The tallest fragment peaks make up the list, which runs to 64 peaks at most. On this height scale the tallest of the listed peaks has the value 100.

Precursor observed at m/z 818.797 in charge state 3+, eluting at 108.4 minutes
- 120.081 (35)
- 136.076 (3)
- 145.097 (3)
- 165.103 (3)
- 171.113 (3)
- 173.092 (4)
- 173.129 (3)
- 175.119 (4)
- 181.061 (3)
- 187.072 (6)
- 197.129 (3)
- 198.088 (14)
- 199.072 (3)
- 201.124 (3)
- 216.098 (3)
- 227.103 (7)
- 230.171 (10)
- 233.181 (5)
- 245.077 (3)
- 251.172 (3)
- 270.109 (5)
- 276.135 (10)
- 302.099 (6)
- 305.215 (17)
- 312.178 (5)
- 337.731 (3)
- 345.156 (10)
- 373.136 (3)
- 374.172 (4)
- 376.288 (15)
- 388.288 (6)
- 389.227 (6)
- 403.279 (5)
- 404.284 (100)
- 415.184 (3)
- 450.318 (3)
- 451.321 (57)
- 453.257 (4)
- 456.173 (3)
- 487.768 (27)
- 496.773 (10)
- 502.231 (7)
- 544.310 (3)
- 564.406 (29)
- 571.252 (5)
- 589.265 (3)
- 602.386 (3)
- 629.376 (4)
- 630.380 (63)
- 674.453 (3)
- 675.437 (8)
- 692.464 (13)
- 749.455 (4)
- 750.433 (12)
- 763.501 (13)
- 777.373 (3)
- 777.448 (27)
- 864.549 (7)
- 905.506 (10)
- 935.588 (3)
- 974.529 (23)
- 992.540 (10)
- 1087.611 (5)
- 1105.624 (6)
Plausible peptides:
* (+304.21)-VPEFQSLIGEDATAQLK(+304.21) (confident)
Calculated mass: 2453.3663 Da
Matched intensity: 78%
Bonds covered: 12 of 16
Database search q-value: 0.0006
Organism: Rattus norvegicus
Order not shown by the fragments: P2-E3, I8-D11
Interpreted peaks: 404.284 (b(1)); 630.380 (b(3)); 451.321 (y(1)); 120.081 (imm. F); 564.406 (y(2)); 777.448 (b(4)); 974.529 (b(6)-H2O); 305.215 (tag ion); 376.288 (a(1)); 198.088 (int(QS-H2O)); 692.464 (y(3)); 763.501 (y(4)); 905.506 (b(5)); 992.540 (b(6)); 276.135 (int(FQ)); 675.437 (y(3)-NH3); 502.231 (int(PEFQ)); 227.103 (int(PE)); 864.549 (y(5)); 302.099 (int(GED)); 1105.624 (b(7)); 187.072 (int(GE)); 1087.611 (b(7)-H2O); 374.172 (int(PEF)); 749.455 (a(4)); 173.092 (int(AT)); 216.098 (int(QS)); 674.453 (y(3)-H2O); 602.386 (a(3)); 245.077 (int(ED)); 589.265 (int(PEFQS)); 201.124 (int(SL)); 145.097 (int(AT-CO)); 373.136 (int(GEDA)); 173.129 (int(SL-CO)); 415.184 (int(IGED)); 171.113 (int(IG)); 935.588 (y(6))

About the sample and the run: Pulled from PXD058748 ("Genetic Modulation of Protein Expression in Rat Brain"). Taxon: Rattus norvegicus. Recorded for this sample: material: whole brain. Enzyme used for proteolysis: trypsin. Mass spectrometer Orbitrap Fusion, fragmentation HCD.